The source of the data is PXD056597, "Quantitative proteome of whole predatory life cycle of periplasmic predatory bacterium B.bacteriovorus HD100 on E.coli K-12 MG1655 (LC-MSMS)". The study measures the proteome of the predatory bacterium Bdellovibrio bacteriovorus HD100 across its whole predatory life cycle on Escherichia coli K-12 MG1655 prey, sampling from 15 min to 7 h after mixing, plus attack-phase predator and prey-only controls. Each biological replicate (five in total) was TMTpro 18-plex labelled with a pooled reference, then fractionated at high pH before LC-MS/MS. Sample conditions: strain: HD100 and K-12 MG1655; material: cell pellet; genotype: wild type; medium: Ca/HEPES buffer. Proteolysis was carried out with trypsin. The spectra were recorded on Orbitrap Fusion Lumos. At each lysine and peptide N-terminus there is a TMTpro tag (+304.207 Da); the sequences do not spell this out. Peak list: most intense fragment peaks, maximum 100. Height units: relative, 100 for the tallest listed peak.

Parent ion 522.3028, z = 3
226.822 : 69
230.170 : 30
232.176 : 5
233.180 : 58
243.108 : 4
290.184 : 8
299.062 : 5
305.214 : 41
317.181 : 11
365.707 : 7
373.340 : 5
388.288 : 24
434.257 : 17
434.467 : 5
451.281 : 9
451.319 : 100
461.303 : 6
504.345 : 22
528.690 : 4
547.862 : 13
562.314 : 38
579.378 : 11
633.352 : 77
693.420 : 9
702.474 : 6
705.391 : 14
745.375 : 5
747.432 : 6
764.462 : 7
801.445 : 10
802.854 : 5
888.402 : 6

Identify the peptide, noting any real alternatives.
EQAPAANQK (confidence 99%)

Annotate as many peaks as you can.
| m/z | ion |
|---|---|
| 451.319 | y_1 +K |
| 579.378 | y_2 +Q |
| 693.420 | y_3 +N |
| 764.462 | y_4 +A |
| 434.257 | b_1 +E |
| 562.314 | b_2 +Q |
| 633.352 | b_3 +A |
| 801.445 | b_5 +PA |
| 747.432 | y_4-NH3 |
| 243.108 | internal-NQ |
| 305.214 | tag ion |

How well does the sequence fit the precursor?
The computed m/z is 522.3028; the error is therefore 0.0 ppm.

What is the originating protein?
AgmX/PglI C-terminal domain-containing protein (Bd1476, Q6MMZ3), residues 264 to 272.